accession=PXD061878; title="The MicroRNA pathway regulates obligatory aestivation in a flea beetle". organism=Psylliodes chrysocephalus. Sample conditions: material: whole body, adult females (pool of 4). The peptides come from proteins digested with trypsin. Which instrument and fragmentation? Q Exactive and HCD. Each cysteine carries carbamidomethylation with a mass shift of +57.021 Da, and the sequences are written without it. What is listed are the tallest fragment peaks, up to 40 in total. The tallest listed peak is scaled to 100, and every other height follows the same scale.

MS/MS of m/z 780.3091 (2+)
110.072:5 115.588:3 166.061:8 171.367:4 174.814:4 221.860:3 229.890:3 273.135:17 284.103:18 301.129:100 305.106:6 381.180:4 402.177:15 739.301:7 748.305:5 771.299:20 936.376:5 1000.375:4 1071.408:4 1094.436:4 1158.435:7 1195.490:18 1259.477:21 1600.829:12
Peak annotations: immonium H 110.072, a2 273.135, b2 301.129, y3 381.180, b3 402.177, prec-CH4SO++ 748.305, prec-H2O++ 771.299, y9-CH4SO 936.376, y9 1000.375, y10 1071.408, y11-CH4SO 1094.436, y11 1158.435, y12-CH4SO 1195.490, y12 1259.477
Top candidate: YHTSASGDEACSM(ox)K
P(correct): 90%
PTMs: oxidation on M13 | Share of listed intensity explained: 77% | Cleavages seen: 5 of 13 | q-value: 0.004 | Protein's organism: Psylliodes chrysocephalus | Order not fixed by the main ion series: Y1-H2, S6-C11, S12-K14